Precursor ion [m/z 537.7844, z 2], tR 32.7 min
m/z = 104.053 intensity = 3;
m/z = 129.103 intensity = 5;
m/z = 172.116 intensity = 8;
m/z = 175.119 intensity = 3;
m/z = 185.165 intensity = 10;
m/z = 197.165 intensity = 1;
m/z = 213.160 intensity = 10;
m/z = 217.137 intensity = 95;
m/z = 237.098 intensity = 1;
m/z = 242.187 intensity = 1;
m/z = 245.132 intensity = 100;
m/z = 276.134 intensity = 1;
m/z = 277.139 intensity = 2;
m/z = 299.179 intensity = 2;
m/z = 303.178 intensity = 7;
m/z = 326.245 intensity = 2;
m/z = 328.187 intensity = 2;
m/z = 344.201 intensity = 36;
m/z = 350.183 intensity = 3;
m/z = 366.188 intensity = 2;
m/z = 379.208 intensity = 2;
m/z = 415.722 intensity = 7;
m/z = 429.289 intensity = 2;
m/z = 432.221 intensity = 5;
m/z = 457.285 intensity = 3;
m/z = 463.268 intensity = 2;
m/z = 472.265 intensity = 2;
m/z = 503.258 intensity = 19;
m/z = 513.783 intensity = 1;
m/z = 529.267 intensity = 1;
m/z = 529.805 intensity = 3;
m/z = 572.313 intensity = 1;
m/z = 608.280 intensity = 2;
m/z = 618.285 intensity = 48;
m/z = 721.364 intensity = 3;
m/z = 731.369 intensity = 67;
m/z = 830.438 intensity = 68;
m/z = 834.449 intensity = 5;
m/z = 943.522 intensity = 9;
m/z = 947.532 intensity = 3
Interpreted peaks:
104.053  Imm-M
175.119  y1
185.165  LV-CO internal
213.160  LV internal
217.137  a2
245.132  b2
303.178  y2
326.245  LVL internal
328.187  VLD internal
344.201  b3
366.188  y6 2+
415.722  y7 2+
429.289  a4
432.221  y3
457.285  b4
472.265  y8 2+
503.258  y4
529.267  p-NH3 2+
572.313  b5
618.285  y5
731.369  y6
830.438  y7
943.522  y8
Peptide: MLVLDAEQR
Certainty: 0.99
Close rivals: none
Formula: C45H79N13O15S; Calculated mass: 1073.5539 Da; Intensity explained: 92%; Backbone bonds with an ion: 8 of 8; Neutral mass: 1073.554 Da; Residues whose order the peaks leave open: none

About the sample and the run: Recorded for this sample: run type: standard. Fragmentation method: HCD. Source: synthetic peptides.